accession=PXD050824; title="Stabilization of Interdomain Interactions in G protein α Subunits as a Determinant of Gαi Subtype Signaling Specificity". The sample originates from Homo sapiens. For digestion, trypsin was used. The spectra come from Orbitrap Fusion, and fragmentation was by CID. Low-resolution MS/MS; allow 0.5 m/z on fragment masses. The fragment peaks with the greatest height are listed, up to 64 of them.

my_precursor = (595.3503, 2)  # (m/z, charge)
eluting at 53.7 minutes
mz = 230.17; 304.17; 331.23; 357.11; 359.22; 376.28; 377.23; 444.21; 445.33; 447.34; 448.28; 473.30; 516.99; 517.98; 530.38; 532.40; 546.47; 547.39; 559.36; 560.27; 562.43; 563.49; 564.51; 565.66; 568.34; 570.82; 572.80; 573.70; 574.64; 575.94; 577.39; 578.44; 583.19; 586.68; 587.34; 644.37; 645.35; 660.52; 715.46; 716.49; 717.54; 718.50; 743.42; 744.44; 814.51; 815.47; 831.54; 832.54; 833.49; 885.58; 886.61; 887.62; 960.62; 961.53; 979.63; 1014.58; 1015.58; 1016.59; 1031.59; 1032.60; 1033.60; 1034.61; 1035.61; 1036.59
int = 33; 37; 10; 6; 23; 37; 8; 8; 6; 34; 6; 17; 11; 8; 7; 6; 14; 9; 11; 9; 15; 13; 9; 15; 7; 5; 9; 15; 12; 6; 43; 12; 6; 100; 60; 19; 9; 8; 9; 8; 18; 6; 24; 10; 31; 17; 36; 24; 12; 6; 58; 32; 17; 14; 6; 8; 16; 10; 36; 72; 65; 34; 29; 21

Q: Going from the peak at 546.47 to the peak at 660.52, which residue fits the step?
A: The distance between the peaks is 114.05, which fits the residue mass of asparagine (N), 114.04.

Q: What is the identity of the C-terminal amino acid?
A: Lysine, K.

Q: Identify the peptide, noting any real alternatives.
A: [+229.1629]-ENGNVAK[+229.1629] [high, 99%]

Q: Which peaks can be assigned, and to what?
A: 376.28: y1, 447.34: y2, 546.47: y3, 660.52: y4, 717.54: y5, 831.54: y6, 359.22: b1, 473.30: b2, 530.38: b3, 644.37: b4, 743.42: b5, 814.51: b6, 331.23: a1, 715.46: a5, 586.68: precursor-H2O++, 377.23: y1 isotope, 448.28: y2 isotope, 645.35: b4 isotope, 718.50: y5 isotope, 744.44: b5 isotope, 815.47: b6 isotope, 832.54: y6 isotope

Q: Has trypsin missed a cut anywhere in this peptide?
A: The peptide contains none.

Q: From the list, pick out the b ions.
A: b1, b2, b3, b4, b5 and b6.

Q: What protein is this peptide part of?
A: Proliferation marker protein Ki-67 (MKI67, P46013), residues 837 to 843.

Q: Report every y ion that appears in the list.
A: y1, y2, y3, y4, y5 and y6.